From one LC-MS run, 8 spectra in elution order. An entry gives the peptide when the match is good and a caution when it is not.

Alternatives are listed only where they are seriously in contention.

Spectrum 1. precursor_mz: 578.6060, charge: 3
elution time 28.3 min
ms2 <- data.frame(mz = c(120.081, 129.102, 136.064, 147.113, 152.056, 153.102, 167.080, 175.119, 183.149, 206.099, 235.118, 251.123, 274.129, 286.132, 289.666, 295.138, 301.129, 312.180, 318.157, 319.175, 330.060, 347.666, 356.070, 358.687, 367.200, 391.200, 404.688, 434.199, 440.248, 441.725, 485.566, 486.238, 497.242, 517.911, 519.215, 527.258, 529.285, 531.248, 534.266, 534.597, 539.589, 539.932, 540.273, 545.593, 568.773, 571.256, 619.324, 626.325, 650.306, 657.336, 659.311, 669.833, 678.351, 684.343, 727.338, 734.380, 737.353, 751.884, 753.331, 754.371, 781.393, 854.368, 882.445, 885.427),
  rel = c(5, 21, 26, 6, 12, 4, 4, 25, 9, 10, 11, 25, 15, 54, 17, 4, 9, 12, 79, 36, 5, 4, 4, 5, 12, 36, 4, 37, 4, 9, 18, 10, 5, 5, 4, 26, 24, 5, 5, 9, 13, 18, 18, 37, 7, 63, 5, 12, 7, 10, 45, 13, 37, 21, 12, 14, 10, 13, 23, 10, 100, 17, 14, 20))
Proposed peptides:
* QSKLS(ph)PQMQVHQDK	90%
What each peak is: 129.10 y1-H2O, 147.11 y1, 312.18 b6-H3PO4^2+, 440.25 b4-NH3, 441.73 b8-H3PO4^2+, 527.26 y4, 626.33 y5, 737.35 y6-NH3, 882.45 b8-H3PO4, 885.43 y7

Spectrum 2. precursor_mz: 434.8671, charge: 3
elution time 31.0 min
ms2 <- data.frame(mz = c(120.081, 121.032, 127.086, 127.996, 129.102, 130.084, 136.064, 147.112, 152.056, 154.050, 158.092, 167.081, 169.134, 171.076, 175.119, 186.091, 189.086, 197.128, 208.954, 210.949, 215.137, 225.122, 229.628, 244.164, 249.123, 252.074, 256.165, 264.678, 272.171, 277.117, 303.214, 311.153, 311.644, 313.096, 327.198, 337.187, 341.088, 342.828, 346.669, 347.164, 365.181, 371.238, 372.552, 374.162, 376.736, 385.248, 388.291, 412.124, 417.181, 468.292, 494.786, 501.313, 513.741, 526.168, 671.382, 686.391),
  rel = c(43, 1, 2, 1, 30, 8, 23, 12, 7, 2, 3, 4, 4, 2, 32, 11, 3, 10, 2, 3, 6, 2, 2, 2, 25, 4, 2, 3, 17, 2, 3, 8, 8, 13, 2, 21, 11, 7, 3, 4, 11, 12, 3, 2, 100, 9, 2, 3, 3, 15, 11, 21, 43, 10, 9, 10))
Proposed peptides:
* FEPY(ph)ANPTKR	98%
What each peak is: 120.08 Imm-F, 158.09 y1-NH3, 175.12 y1, 249.12 a2, 277.12 b2, 303.21 y2, 342.83 y8^3+, 412.12 int(PY(ph)A), 501.31 y4, 513.74 y8^2+, 526.17 int(PY(ph)AN), 686.39 y6

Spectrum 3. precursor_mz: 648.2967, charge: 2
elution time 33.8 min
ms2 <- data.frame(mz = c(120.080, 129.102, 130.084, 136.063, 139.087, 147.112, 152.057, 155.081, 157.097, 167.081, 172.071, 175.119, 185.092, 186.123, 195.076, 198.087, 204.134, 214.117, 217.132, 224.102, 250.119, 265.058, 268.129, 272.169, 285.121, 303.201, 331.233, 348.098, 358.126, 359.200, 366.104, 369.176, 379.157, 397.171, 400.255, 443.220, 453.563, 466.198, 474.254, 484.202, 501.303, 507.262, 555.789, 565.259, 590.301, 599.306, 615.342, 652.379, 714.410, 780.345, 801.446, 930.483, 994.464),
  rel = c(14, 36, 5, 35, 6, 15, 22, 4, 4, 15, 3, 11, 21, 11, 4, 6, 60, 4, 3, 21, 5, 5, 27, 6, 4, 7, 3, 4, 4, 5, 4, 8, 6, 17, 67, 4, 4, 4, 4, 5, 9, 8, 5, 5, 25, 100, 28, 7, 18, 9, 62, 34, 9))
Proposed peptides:
* S(ph)PTESVNTPVGK	70%
* SPT(ph)ESVNTPVGK	30%
The site of the modification is ambiguous.
What each peak is (first sequence): 129.10 y1-H2O, 147.11 y1, 157.10 int(VG), 167.08 b2-H3PO4, 186.12 y2-H2O, 204.13 y2, 214.12 int(VN), 265.06 b2, 268.13 b3-H3PO4, 303.20 y3, 348.10 b3-H2O, 366.10 b3, 397.17 b4-H3PO4, 400.26 y4, 484.20 b5-H3PO4, 501.30 y5, 507.26 y10-H2O^2+, 555.79 y11-H2O^2+, 599.31 precursor-H3PO4^2+, 615.34 y6, 714.41 y7, 801.45 y8, 930.48 y9

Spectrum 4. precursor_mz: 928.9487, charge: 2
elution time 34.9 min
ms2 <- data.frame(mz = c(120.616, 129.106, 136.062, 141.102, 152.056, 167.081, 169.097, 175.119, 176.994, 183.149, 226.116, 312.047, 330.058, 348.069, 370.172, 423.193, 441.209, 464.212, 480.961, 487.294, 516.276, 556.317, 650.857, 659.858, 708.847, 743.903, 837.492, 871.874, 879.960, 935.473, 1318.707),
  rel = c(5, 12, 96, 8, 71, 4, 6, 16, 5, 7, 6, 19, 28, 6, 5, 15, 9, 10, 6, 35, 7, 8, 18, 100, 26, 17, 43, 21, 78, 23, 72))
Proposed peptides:
* AGGSPAPGPETPAIS(ph)PSKR	85%
What each peak is: 141.10 int(PA-CO), 169.10 int(PA), 175.12 y1, 226.12 int(APG), 370.17 b5, 423.19 b6-H2O, 441.21 b6, 487.29 y4, 556.32 y5-H3PO4, 659.86 y13-H3PO4^2+, 708.85 y13^2+, 743.90 y15-H3PO4^2+, 837.49 y8-H3PO4, 879.96 precursor-H3PO4^2+, 935.47 y8, 1318.71 y13-H3PO4

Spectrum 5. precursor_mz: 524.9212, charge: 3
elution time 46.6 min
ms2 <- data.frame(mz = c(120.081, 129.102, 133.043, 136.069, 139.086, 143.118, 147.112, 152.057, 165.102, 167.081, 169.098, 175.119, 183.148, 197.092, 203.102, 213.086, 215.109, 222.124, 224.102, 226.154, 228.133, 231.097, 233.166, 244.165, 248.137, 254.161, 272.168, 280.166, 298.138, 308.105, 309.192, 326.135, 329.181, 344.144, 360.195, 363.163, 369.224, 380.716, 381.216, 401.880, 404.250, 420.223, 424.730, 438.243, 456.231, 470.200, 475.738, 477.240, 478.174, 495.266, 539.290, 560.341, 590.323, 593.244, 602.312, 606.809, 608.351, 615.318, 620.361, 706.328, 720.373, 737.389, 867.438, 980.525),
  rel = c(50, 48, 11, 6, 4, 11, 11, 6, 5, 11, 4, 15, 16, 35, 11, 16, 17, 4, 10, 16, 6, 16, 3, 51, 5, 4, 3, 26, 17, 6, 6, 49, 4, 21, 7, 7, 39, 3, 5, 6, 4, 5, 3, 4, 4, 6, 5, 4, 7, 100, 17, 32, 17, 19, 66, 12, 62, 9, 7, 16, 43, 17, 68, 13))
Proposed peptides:
* GGLTS(ph)PIFC(cam)STKPK	95%
* GGLT(ph)SPIFC(cam)STKPK	5%
The site of the modification is ambiguous.
What each peak is (first sequence): 120.08 Imm-F, 129.10 y1-H2O, 133.04 Imm-C(cam), 147.11 y1, 226.15 y2-H2O, 228.13 b3, 244.17 y2, 329.18 b4, 478.17 b5-H2O, 539.29 y9^2+, 560.34 y5, 593.24 b6, 608.35 b7-H3PO4, 706.33 b7, 720.37 y6, 867.44 y7, 980.53 y8

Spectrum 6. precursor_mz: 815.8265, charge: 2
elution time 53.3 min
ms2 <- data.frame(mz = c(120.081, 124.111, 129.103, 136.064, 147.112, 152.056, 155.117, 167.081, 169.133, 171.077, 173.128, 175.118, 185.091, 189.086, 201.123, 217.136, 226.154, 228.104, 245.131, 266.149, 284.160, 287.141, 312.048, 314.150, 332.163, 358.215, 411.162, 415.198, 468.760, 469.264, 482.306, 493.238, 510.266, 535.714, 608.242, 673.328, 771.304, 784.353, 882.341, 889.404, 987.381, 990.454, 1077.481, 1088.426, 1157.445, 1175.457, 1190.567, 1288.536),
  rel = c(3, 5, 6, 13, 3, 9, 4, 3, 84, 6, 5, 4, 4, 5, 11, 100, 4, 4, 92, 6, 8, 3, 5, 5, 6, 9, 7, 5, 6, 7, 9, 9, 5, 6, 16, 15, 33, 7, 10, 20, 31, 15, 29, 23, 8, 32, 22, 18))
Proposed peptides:
* LMLSTSEYS(ph)QS(ph)PK	95%
What each peak is: 129.10 y1-H2O, 147.11 y1, 171.08 int(ST-H2O), 173.13 int(LS-CO), 189.09 int(ST), 201.12 int(LS), 217.14 a2, 226.15 y2-H2O, 245.13 b2, 332.16 int(MLS), 358.22 b3, 411.16 y3, 608.24 y5-H3PO4, 771.30 y6-H3PO4, 987.38 y8-H3PO4, 1088.43 y9-H3PO4, 1175.46 y10-H3PO4, 1288.54 y11-H3PO4

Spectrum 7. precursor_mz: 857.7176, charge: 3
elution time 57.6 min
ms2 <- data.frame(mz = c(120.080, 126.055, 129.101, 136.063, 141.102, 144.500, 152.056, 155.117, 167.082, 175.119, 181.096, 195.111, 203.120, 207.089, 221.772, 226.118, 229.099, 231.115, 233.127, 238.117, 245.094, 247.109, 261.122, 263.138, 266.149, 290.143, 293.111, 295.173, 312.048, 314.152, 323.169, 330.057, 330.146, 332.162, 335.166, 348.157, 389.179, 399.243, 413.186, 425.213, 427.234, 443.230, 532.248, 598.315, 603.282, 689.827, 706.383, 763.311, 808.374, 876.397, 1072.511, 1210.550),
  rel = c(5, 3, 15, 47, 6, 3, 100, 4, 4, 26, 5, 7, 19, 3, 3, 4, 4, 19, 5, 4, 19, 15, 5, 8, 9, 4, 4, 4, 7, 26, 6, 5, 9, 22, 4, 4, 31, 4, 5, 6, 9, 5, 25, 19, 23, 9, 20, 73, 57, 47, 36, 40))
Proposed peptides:
* VM(ox)TIPYQPMPASS(ph)PVIC(cam)AGGQDR	70%
* VM(ox)TIPYQPMPAS(ph)SPVIC(cam)AGGQDR	15%
The site of the modification is ambiguous.
What each peak is (first sequence): 175.12 y1, 229.10 b2-H2O, 238.12 y4^2+, 247.11 b2, 290.14 y2, 330.15 b3-H2O, 348.16 b3, 389.18 int(PYQ), 443.23 b4-H2O, 532.25 y5, 603.28 y6, 763.31 y7, 876.40 y8, 1072.51 y10

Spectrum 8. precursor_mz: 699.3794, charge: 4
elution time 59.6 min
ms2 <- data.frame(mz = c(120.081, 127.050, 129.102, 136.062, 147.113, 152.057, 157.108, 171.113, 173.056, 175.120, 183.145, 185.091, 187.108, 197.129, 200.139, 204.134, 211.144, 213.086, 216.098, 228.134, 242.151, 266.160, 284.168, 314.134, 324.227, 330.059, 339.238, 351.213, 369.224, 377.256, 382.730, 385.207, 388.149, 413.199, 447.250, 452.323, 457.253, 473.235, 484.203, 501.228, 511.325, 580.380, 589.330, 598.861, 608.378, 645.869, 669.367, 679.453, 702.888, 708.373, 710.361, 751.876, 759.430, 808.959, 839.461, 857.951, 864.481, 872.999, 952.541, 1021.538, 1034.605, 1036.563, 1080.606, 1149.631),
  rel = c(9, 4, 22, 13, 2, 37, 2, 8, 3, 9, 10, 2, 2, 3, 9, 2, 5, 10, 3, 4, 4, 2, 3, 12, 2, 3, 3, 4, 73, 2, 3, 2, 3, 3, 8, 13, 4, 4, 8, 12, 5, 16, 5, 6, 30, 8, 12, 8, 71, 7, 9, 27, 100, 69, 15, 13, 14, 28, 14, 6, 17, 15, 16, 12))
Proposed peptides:
* GDTNIKPILQVINIRPITTGNS(ph)PPR	85%
* GDTNIKPILQVINIRPITT(ph)GNSPPR	10%
The site of the modification is ambiguous.
What each peak is (first sequence): 157.11 y1-H2O, 173.06 b2, 175.12 y1, 200.14 int(NI-CO), 211.14 int(PI), 216.10 int(TN), 228.13 int(NI), 242.15 int(LQ), 324.23 int(PIL), 339.24 int(IKP), 351.21 y3-H2O, 369.22 y3, 388.15 b4, 452.32 int(IKPI), 473.24 a5, 484.20 b5-NH3, 501.23 b5, 589.33 y11-H3PO4^2+, 645.87 y12-H3PO4^2+, 702.89 y13-H3PO4^2+, 708.37 b7-H2O, 710.36 y7-H3PO4, 751.88 y13^2+, 759.43 y14-H3PO4^2+, 808.96 y15-H3PO4^2+, 839.46 b8, 857.95 y15^2+, 873.00 y16-H3PO4^2+, 952.54 b9, 1021.54 y10-H3PO4, 1034.61 y19-H3PO4^2+, 1080.61 b10

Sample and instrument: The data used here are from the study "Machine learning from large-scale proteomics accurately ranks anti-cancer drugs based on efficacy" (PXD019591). Sample source (organism): Homo sapiens. Proteomic and phosphoproteomic profiling of a panel of AML, esophageal and hepatocellular carcinoma cell lines, each grown in three independent cultures, to train a machine learning model that ranks anti-cancer drugs by efficacy. Runs are basal profiles without drug treatment. Urea lysis, trypsin digestion, Oasis HLB desalting, TiO2 phosphopeptide enrichment; LC-MS/MS on Dionex UltiMate 3000 with Q Exactive Plus, 60 min gradient, data-dependent HCD acquisition. Recorded for this sample: material: cancer cell line. The peptides result from digestion with trypsin. The mass spectrometer was Q Exactive Plus.